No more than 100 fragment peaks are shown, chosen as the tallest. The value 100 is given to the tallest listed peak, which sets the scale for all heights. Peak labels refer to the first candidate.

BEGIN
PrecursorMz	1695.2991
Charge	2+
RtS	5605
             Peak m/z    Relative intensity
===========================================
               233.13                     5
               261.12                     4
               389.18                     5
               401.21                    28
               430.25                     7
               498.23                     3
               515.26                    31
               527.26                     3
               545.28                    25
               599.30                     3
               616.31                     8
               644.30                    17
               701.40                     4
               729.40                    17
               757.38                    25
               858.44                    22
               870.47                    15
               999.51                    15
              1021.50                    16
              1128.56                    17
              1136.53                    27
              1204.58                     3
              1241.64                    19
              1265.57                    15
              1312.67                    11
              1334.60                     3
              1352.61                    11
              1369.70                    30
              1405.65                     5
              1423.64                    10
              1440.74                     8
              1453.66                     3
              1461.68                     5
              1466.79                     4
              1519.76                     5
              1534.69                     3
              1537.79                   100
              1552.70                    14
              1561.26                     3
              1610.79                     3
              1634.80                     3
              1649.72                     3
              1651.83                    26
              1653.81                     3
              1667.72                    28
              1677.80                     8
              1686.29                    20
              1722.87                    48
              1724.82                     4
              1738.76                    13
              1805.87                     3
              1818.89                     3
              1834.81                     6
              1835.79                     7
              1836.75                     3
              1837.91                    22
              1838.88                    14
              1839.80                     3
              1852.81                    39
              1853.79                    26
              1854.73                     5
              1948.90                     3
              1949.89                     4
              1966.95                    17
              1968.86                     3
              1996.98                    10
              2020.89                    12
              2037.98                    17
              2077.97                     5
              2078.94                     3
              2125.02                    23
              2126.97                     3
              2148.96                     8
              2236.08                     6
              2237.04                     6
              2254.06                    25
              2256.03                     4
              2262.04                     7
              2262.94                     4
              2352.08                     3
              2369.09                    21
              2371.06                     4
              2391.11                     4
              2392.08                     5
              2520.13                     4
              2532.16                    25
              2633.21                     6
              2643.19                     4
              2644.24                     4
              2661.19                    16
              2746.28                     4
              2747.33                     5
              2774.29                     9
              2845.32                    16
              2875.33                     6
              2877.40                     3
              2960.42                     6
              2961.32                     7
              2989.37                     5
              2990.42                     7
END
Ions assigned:
401.21 y3
515.26 y4
644.30 y5
757.38 y6
870.47 y7
999.51 y8
1128.56 y9
1241.64 y10
1312.67 y11
1369.70 y12
1440.74 y13
1537.79 y14
1651.83 y15
1722.87 y16
1837.91 y17
1966.95 y18
2037.98 y19
2125.02 y20
2254.06 y21
2369.09 y22
2532.16 y23
2661.19 y24
2774.29 y25
2845.32 y26
430.25 b4
545.28 b5
616.31 b6
729.40 b7
858.44 b8
1021.50 b9
1136.53 b10
1265.57 b11
1352.61 b12
1423.64 b13
1552.70 b14
1667.72 b15
1738.76 b16
1852.81 b17
2020.89 b19
2148.96 b21
2262.04 b22
2520.13 b24
2633.21 b25
2746.28 b26
2875.33 b27
2989.37 b28
498.23 y4-17
1519.76 y14-18
1634.80 y15-17
1949.89 y18-17
2237.04 y21-17
2352.08 y22-17
2643.19 y24-18
527.26 b5-18
1334.60 b12-18
1405.65 b13-18
1534.69 b14-18
1649.72 b15-18
1834.81 b17-18
1835.79 b17-17
701.40 a7
1686.29 p-18^2
Match: KMAVDALEYDESAEDANPAGALEEILENPER (0.99)
Mods: none
Elemental formula: C143H225N37O56S
Monoisotopic mass: 3388.5617 Da
Mass error: +6.5 ppm
Intensity explained: 83%
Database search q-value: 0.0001
Protein's organism: Homo sapiens
Precursor neutral mass: 3388.584 Da
Residues whose order the peaks leave open: K1-V4, P29-R31

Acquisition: Source species: Homo sapiens. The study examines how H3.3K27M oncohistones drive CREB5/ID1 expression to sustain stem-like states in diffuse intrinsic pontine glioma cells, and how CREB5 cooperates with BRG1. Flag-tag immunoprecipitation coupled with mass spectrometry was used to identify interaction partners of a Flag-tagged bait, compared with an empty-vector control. Recorded for this sample: material: anti-Flag immunoprecipitate from whole-cell lysate; extract: Flag affinity pull-down, SDS-PAGE gel bands. Peptides were generated by digestion with trypsin. Spectra from Q Exactive HF, fragmentation method HCD.